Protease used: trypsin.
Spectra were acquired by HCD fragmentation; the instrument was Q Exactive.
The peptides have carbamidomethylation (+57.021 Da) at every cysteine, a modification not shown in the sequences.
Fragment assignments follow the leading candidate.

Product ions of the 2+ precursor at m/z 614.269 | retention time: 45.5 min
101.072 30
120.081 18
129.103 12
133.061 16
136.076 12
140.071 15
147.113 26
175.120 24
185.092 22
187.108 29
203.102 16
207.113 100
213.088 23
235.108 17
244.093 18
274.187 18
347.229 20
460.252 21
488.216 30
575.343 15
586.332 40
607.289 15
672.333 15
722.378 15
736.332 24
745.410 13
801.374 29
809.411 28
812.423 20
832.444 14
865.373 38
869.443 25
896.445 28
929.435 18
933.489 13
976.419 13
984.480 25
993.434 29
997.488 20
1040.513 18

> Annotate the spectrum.
175.12,y1
274.19,y2
460.25,y4
607.29,y5
736.33,y6
865.37,y7
993.43,y8
235.11,b2
672.33,y6-CH4SO
801.37,y7-CH4SO
929.44,y8-CH4SO
488.22,y8-H2O 2+
207.11,a2
101.07,imm. Q
120.08,imm. F

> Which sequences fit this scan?
SFQEEM[+15.9949]GEVR (secure, 99%)

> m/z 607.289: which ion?
m/z 607.289, ion y5, the last 5 residues (MGEVR), charge 1+.

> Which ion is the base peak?
The signal at m/z 207.113 is annotated a2: the first 2 residues (SF), charge 1+, minus CO.

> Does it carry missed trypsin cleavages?
It has none.

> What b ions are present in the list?
b2.